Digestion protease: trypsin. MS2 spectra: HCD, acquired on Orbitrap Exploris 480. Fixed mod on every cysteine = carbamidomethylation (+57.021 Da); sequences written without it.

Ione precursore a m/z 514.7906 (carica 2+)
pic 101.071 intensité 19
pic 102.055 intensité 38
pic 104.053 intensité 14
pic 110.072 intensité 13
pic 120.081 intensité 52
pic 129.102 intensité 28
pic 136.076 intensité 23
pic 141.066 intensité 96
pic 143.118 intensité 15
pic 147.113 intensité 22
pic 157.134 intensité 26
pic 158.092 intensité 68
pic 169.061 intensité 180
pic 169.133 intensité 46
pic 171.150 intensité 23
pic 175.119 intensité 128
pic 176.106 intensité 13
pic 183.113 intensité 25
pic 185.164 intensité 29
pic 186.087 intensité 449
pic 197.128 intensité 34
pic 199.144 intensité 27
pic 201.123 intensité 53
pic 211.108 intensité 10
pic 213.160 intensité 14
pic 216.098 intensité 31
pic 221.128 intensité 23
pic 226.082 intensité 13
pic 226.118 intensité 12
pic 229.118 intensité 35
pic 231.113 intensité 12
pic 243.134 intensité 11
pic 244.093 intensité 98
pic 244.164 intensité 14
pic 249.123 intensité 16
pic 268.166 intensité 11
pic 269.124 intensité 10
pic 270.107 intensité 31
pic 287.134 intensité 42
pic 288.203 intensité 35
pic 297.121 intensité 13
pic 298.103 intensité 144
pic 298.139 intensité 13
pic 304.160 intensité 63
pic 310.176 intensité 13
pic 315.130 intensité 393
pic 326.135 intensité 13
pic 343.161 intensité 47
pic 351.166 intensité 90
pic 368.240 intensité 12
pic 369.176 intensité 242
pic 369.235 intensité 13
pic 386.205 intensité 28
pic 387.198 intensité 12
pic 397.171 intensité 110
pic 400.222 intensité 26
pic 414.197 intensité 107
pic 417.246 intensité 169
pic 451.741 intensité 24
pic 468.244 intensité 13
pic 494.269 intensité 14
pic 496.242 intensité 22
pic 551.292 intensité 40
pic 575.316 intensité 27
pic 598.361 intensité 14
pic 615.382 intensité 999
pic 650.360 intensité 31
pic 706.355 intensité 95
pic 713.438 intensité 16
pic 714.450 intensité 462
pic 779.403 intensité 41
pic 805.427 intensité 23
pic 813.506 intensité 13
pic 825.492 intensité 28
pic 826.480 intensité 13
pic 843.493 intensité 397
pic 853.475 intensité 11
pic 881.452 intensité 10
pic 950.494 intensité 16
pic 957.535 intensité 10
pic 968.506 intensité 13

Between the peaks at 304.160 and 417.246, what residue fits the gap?
Subtraction gives 113.086, which matches the residue mass of leucine or isoleucine (L/I) (113.084).

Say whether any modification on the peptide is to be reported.
The answer is no.

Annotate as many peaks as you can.
y1 +R = 175.119; y2 +E = 304.160; y3 +L = 417.246; y5 +VV = 615.382; y6 +V = 714.450; y7 +E = 843.493; y8 +N = 957.535; b2 +AN = 186.087; b3 +E = 315.130; b4 +V = 414.197; y3-17 = 400.222; y5-17 = 598.361; b2-17 = 169.061; b3-18 = 297.121; b3-17 = 298.103; b4-17 = 397.171; b5-17 = 496.242; a2 = 158.092; a3 = 287.134; a4 = 386.205; internal VV-28 = 171.150; internal VL-28 = 185.164; internal VV = 199.144; internal EV-28 = 201.123; internal EV-18 = 211.108; internal VL = 213.160; internal NE-28 = 216.098; internal NE-18 = 226.082; internal EV = 229.118; internal LE = 243.134; internal NE = 244.093; internal NEV = 343.161; E immonium = 102.055

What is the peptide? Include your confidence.
ANEVVVLER [99%]
Probably mixed in: FTEVGYVGR [z=2] - b2 = 249.123; y4 = 494.269; y5 = 551.292; y6 = 650.360; y7 = 779.403